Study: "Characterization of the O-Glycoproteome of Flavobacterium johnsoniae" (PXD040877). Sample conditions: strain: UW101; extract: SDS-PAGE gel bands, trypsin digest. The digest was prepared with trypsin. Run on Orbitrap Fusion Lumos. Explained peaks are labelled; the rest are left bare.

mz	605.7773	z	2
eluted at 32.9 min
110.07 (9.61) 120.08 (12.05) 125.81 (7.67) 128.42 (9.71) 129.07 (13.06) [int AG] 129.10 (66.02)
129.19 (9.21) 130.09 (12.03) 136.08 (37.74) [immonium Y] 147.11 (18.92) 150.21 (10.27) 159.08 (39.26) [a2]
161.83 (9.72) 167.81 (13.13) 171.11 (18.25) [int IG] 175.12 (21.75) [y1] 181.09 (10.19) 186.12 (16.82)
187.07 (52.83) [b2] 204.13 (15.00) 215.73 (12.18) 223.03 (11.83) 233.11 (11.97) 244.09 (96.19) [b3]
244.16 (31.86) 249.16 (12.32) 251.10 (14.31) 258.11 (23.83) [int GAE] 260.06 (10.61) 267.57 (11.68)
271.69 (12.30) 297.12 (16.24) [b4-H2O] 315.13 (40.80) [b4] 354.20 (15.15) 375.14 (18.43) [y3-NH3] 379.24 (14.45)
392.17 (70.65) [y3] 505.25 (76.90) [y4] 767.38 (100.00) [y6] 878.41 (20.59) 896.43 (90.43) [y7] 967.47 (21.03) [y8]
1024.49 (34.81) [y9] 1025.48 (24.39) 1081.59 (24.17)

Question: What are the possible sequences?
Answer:
1) DAGAEYVIGC(+57.02)R | 99%